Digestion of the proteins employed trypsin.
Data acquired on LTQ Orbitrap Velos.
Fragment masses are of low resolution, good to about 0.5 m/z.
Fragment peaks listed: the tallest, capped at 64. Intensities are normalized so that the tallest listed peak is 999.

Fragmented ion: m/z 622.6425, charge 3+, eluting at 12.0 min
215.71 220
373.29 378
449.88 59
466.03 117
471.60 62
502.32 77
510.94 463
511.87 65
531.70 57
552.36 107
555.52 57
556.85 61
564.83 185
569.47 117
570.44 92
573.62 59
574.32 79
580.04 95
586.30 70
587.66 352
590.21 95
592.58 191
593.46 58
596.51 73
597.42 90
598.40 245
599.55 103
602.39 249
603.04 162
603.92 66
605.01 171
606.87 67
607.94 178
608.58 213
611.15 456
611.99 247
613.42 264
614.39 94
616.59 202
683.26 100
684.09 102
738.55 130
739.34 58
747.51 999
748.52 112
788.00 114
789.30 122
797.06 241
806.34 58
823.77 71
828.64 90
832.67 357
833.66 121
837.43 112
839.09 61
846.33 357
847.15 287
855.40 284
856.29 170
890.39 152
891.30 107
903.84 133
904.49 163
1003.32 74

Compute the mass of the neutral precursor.
1864.906 Da = 3 × (m/z − 1.00728).

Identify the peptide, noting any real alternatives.
RTDKDTEITC[+57.0215]SERVR
ID confidence: secure, 99%

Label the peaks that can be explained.
y3^2+	215.71
y6	806.34
y8^2+	510.94
y11^2+	683.26
y12^2+	747.51
y14^2+	855.40
b3	373.29
b10^2+	611.15
b13^2+	797.06
b5-H2O	598.40
b13-H2O^2+	788.00
b14-H2O^2+	837.43
b7 or b14^2+	846.33
b5-H2O 13C	599.55

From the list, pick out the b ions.
b3, b10 and b13.

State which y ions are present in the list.
y3, y6, y8, y11, y12 and y14.